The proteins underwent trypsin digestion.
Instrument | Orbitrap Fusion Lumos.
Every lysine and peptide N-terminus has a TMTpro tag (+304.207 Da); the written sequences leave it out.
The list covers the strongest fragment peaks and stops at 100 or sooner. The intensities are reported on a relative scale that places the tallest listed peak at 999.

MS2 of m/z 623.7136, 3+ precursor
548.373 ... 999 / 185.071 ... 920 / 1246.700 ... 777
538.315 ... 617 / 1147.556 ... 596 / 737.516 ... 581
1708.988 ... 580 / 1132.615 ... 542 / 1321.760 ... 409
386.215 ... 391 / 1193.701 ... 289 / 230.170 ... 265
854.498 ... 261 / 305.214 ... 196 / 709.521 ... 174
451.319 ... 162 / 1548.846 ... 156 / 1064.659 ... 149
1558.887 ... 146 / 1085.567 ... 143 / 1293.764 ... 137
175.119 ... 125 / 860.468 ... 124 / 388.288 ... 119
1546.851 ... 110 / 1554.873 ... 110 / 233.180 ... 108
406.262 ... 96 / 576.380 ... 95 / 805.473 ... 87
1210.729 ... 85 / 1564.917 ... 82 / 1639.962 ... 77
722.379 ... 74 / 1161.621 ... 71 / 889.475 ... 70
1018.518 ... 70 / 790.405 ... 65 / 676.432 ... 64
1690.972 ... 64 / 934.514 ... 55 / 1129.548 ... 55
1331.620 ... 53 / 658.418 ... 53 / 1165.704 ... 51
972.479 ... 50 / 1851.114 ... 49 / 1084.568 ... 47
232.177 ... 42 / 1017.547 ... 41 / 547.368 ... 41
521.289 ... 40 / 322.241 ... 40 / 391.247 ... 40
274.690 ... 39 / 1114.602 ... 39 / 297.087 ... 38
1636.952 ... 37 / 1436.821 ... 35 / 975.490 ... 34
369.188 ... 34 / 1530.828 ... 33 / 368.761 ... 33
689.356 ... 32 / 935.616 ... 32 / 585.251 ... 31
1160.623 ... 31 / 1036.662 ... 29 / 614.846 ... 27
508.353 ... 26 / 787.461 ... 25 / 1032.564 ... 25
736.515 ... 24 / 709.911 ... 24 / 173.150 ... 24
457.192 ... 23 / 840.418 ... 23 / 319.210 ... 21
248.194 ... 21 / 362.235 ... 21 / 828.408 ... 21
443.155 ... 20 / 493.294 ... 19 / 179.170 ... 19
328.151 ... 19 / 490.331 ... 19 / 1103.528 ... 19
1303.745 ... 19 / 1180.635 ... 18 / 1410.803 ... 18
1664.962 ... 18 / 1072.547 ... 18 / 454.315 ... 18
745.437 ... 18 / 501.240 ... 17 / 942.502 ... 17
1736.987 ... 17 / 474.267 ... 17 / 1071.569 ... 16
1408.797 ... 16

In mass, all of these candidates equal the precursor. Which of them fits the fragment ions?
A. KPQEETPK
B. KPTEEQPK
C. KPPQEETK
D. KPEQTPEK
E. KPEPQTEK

B, peptide KPTEEQPK.

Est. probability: 0.99
Interpreted peaks:
451.319	y1
548.373	y2
274.690	y2^2
676.432	y3
805.473	y4
934.514	y5
1132.615	y7
737.516	b1
935.616	b3
1064.659	b4
1193.701	b5
1321.760	b6
709.911	b7^2
658.418	y3-18
787.461	y4-18
1017.547	y6-18
1114.602	y7-18
1303.745	b6-18
709.521	a1
1036.662	a4
1165.704	a5
1293.764	a6
328.151	internal-PTE
457.192	internal-PTEE
585.251	internal-PTEEQ
305.214	intact tag